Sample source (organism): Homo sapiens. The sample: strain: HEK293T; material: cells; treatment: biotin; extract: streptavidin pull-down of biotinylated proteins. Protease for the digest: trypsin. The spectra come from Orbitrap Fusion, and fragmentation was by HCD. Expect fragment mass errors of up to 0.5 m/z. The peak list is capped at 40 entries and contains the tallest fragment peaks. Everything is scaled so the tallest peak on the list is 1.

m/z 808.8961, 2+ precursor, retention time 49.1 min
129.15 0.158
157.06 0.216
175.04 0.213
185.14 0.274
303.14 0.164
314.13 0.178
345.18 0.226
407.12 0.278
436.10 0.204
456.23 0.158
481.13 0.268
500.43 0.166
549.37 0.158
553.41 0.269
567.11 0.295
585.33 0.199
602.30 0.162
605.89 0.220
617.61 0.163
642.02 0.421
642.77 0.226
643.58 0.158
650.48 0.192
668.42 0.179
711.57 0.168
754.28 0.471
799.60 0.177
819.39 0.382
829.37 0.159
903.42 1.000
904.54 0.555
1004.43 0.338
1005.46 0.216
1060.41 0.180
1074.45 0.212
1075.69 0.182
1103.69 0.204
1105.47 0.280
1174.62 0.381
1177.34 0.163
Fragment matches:
436.10	y3
549.37	y4
903.42	y7
1004.43	y8
1174.62	y10
185.14	b2
314.13	b3
129.15	y1-H2O
157.06	a2
585.33	a6
904.54	y7 isotope
1005.46	y8 isotope
Sequence: ALEEGLTPQEIC(pam)DK - leaning
Neutral mass: 1615.778 Da